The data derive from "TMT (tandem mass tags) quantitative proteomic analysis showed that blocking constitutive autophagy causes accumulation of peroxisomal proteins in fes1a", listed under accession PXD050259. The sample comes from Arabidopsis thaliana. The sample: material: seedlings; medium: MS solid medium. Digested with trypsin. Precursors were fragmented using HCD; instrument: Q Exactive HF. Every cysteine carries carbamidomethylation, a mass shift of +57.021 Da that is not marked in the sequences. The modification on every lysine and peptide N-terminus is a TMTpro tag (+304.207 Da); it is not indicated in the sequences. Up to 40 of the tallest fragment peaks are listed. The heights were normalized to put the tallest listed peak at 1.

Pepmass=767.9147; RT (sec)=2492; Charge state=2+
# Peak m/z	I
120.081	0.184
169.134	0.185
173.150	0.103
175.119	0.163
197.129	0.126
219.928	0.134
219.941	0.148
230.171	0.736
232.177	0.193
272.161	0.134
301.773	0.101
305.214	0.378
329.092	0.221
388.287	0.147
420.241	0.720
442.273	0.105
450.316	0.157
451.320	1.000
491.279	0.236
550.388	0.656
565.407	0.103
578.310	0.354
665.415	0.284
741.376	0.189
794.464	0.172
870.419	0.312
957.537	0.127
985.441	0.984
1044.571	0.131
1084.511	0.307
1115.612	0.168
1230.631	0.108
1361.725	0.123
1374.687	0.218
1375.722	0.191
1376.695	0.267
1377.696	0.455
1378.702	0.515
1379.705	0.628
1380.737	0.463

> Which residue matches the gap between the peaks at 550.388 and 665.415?
The interval measures 115.027 and matches aspartate (D), residue mass 115.027.

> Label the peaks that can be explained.
451.320: y1, 550.388: y2, 665.415: y3, 794.464: y4, 420.241: b1, 491.279: b2, 578.310: b3, 741.376: b4, 870.419: b5, 985.441: b6, 1084.511: b7, 305.214: whole tag

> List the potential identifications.
DASYEDVK
Probability: 99%
Competing matches: nothing close

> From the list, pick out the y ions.
y1, y2, y3 and y4.